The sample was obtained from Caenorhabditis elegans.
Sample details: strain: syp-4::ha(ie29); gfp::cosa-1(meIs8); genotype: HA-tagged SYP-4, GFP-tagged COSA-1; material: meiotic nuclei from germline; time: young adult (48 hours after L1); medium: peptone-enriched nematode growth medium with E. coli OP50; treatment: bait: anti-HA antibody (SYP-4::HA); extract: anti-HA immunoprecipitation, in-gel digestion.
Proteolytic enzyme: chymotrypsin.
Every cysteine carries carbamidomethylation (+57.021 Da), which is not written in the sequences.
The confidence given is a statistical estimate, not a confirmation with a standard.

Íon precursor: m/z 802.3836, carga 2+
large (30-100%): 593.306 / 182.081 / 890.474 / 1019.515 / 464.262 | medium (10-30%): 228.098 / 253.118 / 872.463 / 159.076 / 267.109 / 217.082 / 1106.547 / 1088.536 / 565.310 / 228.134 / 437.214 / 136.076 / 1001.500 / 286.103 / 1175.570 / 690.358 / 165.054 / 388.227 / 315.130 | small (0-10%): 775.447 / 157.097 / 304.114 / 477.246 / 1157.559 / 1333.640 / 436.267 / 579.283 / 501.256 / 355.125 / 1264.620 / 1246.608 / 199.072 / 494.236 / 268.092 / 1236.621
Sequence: GVAVHEPISESSASAY
Confidence: firm, 99%
Modified residues: none; Molecular formula: C69H106N18O26; Calculated monoisotopic mass: 1602.7526 Da; Intensity explained: 85%; Backbone bonds with an ion: 11 of 15; Protein match: Uncharacterized protein (CELE_F08F8.9, Q95ZV9); Organism: Caenorhabditis elegans; Neutral mass: 1602.753 Da; Residues whose order the peaks leave open: G1-V2, V4-H5, I8-S9, S12-A13
Fragment ions: y1 = 182.08; y2 = 253.12; b2 = 157.10; b3 = 228.13; b5 = 464.26; b6 = 593.31; b7 = 690.36; b9 = 890.47; b10 = 1019.52; b11 = 1106.55; b13 = 1264.62; b9-H2O = 872.46; b10-H2O = 1001.50; b10-H2O++ = 501.26; b11-H2O = 1088.54; b12-H2O = 1175.57; b13-H2O = 1246.61; b14-H2O = 1333.64; a5 = 436.27; a6 = 565.31; a13 = 1236.62; SA internal = 159.08; SE-H2O internal = 199.07; SE internal = 217.08; HE internal = 267.11; SES-H2O internal = 286.10; SES internal = 304.11; AVHE internal = 437.21; HEPI internal = 477.25; imm(Y) = 136.08